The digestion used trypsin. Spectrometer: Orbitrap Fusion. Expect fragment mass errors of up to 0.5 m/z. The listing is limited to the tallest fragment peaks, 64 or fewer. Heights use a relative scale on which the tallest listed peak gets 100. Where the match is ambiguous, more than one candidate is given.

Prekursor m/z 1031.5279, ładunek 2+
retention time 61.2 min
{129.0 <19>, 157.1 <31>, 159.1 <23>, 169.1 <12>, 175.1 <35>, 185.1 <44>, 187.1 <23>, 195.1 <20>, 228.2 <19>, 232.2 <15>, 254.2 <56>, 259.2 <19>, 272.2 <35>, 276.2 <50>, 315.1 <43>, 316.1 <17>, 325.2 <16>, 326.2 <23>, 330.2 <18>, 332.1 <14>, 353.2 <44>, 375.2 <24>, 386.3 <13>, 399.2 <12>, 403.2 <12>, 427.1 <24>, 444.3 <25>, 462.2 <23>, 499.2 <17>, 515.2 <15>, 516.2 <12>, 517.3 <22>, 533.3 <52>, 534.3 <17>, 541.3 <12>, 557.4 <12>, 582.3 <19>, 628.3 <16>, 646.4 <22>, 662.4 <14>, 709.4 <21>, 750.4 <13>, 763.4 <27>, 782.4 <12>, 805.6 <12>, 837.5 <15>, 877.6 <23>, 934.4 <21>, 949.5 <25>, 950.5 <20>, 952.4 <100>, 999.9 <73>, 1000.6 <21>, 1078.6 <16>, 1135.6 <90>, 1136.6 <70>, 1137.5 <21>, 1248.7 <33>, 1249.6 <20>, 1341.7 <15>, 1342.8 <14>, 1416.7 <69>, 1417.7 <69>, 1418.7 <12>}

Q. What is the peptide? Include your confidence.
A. AISVQM(+15.99)PALGESVTEGTVTR
P(correct): 0.99
Also possible: none

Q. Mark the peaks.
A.
y1: 175.1
y2: 276.2
y3: 375.2
y5: 533.3
y6: 662.4
y7: 763.4
y9: 949.5
y10: 1078.6
y11: 1135.6
y12: 1248.7
y14: 1416.7
y15^2+: 782.4
b2: 185.1
b3: 272.2
b5: 499.2
b6: 646.4
y2-17: 259.2
y5-18: 515.2
b3-18: 254.2
b4-18: 353.2
b6-18: 628.3
a2 or y1-18: 157.1
y5 M+1: 534.3
y11 M+1: 1136.6
y12 M+1: 1249.6
y14 M+1: 1417.7

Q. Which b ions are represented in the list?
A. b2, b3, b5 and b6.

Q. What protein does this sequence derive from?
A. Dihydrolipoamide acetyltransferase component of pyruvate dehydrogenase complex (sucB, I7GD73), residues 2 to 21.